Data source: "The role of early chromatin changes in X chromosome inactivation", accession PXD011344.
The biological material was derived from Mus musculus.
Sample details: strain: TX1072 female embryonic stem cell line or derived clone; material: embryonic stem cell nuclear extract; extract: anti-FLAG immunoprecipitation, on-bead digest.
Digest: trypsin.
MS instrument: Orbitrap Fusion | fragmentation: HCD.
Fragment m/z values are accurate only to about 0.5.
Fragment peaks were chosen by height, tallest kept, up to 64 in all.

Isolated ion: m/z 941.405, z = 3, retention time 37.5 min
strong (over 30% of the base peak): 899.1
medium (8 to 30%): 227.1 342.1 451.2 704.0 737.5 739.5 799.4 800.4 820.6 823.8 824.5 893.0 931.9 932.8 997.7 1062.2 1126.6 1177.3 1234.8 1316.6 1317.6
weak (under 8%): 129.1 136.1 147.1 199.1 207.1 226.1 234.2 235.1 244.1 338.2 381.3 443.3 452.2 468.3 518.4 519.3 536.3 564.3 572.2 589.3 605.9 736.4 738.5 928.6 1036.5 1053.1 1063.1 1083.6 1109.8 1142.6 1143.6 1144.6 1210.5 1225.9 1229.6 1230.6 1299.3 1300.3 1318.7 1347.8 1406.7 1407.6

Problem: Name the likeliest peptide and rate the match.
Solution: GAPEDTEEEEEEAPVSSHYFANQTR
Assignment confidence: confident

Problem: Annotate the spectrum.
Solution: b2 = 129.1, Y immonium = 136.1, b3 = 226.1, y4 = 518.4, y5-17 = 572.2, y5 = 589.3, y10^2 = 605.9, y12^2 = 704.0, y6 = 736.4, y13^2 = 739.5, y21^3 = 823.8, y23^3 = 899.1, y16^2 = 932.8, y17^2 = 997.7, y8 = 1036.5, y18^2 = 1062.2, y19^2 = 1126.6, y20^2 = 1177.3, y10 = 1210.5, y21^2 = 1234.8, y22^2 = 1299.3, y23^2 = 1347.8, y12 = 1406.7, y12 iso1 = 1407.6

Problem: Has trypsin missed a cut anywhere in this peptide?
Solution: No, none.

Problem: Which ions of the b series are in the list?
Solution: b2 and b3.